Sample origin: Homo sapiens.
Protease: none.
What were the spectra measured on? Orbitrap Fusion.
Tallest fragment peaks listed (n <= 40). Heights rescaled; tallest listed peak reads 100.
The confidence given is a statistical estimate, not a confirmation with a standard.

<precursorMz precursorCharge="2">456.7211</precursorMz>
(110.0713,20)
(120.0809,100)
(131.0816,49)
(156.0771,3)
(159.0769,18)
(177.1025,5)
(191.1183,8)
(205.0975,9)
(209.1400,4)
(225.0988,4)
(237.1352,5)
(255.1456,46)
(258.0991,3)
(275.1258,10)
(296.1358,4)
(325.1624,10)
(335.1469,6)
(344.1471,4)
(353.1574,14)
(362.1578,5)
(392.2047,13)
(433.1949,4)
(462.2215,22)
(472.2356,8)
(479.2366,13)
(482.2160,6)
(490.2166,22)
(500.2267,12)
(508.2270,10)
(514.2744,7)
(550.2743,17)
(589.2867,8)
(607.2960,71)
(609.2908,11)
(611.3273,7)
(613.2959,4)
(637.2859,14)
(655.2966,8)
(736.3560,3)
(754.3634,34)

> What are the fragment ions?
y2: 255.1456
y3: 392.2047
y4: 479.2366
y5: 550.2743
y6: 607.2960
y7: 754.3634
b2: 159.0769
y2-H2O: 237.1352
y6-H2O: 589.2867
y7-H2O: 736.3560
a2: 131.0816
internal FG-CO: 177.1025
internal FG: 205.0975
internal SH: 225.0988
internal HH: 275.1258
internal ASH: 296.1358
internal SHH-H2O: 344.1471
internal GASH: 353.1574
internal SHH: 362.1578
internal ASHH: 433.1949
H immonium: 110.0713
F immonium: 120.0809

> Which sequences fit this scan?
SAFGASHHV (near certain)